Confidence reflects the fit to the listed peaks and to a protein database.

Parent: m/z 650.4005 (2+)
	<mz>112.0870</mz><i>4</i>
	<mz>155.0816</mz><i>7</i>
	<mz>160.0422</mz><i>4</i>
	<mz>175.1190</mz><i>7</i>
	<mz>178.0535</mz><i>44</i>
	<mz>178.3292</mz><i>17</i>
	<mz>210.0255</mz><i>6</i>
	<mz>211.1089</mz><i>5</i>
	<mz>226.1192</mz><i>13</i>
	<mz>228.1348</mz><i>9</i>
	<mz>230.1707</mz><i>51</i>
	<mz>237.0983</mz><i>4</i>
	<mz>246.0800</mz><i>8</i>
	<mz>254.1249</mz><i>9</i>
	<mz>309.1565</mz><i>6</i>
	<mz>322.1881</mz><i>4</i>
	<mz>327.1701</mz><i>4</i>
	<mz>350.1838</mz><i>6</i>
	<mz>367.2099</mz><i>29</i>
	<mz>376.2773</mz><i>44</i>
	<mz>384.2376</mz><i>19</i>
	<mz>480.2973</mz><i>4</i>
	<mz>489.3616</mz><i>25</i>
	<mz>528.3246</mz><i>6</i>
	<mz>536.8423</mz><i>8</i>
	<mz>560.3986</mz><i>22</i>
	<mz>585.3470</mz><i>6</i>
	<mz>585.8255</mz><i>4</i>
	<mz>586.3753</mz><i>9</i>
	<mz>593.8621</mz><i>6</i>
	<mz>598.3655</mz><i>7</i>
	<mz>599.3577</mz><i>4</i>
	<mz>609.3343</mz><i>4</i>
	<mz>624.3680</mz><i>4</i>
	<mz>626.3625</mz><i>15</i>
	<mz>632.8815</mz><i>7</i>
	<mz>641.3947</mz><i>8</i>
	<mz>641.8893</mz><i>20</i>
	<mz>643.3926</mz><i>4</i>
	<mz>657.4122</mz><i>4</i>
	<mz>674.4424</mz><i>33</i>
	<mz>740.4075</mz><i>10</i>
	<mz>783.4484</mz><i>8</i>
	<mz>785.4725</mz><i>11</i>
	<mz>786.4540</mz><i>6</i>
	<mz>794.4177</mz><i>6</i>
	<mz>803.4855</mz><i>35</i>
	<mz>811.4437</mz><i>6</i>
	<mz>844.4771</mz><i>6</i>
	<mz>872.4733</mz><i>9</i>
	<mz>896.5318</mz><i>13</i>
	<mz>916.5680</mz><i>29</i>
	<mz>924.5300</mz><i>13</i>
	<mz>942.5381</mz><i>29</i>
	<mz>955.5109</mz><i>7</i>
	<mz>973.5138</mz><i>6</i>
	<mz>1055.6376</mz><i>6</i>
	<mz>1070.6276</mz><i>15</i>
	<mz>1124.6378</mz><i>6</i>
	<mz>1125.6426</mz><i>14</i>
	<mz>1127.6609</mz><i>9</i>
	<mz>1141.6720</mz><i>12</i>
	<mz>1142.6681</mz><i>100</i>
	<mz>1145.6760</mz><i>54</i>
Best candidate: LNRIENALK(+229.16) - very high, 99%
Precursor mass error: -0.7 ppm | Matched intensity: 52% | Bonds covered: 8 of 8 | Order not fixed by the main ion series: none
Annotation:
immonium R-NH3	112.0870
b2-NH3	211.1089
b2	228.1348
cleaved tag	230.1707
b3-NH3	367.2099
y1	376.2773
b3	384.2376
b4-NH3	480.2973
y2	489.3616
y7-NH3 2+	528.3246
y7 2+	536.8423
y3	560.3986
y8-NH3 2+	585.3470
y8 2+	593.8621
a5	598.3655
b5-NH3	609.3343
b5	626.3625
precursor-H2O 2+	641.3947
precursor-NH3 2+	641.8893
y4-NH3	657.4122
y4	674.4424
b6	740.4075
a7	783.4484
y5-H2O	785.4725
y5-NH3	786.4540
b7-NH3	794.4177
y5	803.4855
b7	811.4437
a8	896.5318
y6	916.5680
b8	924.5300
y7-NH3	1055.6376

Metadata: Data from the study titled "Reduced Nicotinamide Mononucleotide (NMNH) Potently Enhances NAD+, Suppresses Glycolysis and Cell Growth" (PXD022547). Sampled organism(s): Homo sapiens. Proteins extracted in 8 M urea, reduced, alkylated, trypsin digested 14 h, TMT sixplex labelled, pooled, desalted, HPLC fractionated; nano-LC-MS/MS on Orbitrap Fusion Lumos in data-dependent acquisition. The sample: material: cultured cells. Proteolytic enzyme: trypsin. The instrument in this experiment was Orbitrap Fusion Lumos; ions were fragmented by HCD.